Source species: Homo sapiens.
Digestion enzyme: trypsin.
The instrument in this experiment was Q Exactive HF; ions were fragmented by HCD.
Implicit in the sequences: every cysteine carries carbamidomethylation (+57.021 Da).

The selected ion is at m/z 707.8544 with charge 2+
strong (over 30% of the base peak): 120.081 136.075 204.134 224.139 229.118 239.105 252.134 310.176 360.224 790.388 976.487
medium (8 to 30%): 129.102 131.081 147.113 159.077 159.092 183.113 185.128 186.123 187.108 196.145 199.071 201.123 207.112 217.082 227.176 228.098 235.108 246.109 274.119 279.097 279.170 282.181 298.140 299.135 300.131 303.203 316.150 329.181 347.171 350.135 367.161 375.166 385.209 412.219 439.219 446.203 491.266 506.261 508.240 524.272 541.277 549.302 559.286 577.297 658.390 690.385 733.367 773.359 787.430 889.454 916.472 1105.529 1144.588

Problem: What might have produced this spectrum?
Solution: (-17.03)-QVVESVGNQMGVGK 0.99

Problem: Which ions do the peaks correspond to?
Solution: y8 790.388, b3 310.176, y2 204.134, y10 976.487, y4 360.224, int(VES-H2O) 298.140, y9 889.454, y1-H2O 129.102, y5 491.266, a3 282.181, b4 439.219, b5-H2O 508.240, y2-H2O 186.123, y1 147.113, y8-NH3 773.359, y7 733.367, int(VES) 316.150, int(GNQ) 300.131, a2 183.113, y11 1105.529, y3 303.203, y2-NH3 187.108

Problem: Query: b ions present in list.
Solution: b3 and b4.

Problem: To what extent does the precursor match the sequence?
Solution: With a calculated m/z of 707.8534, the error comes to +1.4 ppm.